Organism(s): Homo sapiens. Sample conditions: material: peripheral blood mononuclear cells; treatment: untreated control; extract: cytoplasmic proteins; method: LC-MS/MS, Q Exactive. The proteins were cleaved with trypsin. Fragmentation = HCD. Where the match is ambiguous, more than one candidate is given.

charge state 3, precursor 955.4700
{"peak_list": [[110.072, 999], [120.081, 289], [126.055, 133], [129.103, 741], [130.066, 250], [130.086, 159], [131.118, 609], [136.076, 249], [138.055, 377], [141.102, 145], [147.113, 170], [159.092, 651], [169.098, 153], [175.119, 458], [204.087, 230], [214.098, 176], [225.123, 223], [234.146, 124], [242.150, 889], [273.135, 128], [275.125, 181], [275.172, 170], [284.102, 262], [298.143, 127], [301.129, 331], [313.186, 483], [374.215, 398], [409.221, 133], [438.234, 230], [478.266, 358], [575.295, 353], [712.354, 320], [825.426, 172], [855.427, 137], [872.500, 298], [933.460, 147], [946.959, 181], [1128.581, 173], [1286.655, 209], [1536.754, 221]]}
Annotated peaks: 147.11 [y(1) +K], 275.17 [y(3) +AG], 438.23 [y(4) +Y], 575.30 [y(5) +H], 712.35 [y(6) +H], 825.43 [y(7) +I], 1128.58 [y(10) +GFV], 1286.66 [y(12) +SA], 242.15 [b(2) +LQ], 313.19 [b(3) +A], 129.10 [y(1)-H2O], 130.09 [y(1)-NH3], 225.12 [b(2)-NH3], 273.14 [HY-CO internal], 275.13 [HH internal], 301.13 [HY internal], 110.07 [imm H], 120.08 [imm F], 136.08 [imm Y], 159.09 [imm W]
Peptide: LQAAVGTHEHFNSWSAGFVIHHYAGK, 90%
Molecular formula: C132H186N38O35; Calculated monoisotopic mass: 2863.3943 Da; Measured neutral mass: 2863.388 Da